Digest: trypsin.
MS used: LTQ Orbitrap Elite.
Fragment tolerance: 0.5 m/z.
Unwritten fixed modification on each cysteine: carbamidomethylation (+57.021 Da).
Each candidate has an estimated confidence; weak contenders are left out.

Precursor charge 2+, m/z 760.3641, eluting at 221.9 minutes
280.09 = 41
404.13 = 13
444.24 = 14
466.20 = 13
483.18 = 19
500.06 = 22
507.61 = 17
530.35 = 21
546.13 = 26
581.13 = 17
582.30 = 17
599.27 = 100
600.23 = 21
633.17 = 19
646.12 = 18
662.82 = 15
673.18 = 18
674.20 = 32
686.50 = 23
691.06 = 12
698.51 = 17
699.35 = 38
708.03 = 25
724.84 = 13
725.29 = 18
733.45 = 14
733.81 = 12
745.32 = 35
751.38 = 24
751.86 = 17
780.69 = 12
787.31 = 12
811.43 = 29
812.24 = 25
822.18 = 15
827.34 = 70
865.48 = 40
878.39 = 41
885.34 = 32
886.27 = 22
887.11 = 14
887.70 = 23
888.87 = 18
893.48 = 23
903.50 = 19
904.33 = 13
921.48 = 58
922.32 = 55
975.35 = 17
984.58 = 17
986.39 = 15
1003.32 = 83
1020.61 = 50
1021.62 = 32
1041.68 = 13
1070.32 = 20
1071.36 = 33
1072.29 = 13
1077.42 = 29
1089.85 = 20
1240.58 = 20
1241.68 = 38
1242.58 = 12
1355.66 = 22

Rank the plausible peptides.
1) STGWGGYLVVGYNF, 99%

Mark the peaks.
599.27 (y5), 921.48 (b9), 1020.61 (b10), 280.09 (y2), 1021.62 (b10 M+1), 1077.42 (b11), 811.43 (y7), 546.13 (b6), 751.38 (precursor-H2O^2), 893.48 (a9), 500.06 (y4), 600.23 (y5 M+1), 1240.58 (b12), 903.50 (b9-H2O), 483.18 (y4-NH3), 904.33 (b9-H2O M+1), 404.13 (a4)

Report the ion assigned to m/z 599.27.
The identity of the m/z 599.27 peak is y5: the last 5 residues (VGYNF), charge 1+.

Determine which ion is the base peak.
The ion at m/z 599.27 is y5, corresponding to the last 5 residues (VGYNF), charge 1+.

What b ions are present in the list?
b6, b9, b10, b11 and b12.

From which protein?
Nucleoside-specific channel-forming protein Tsx (tsx, P0A928), residues 281 to 294.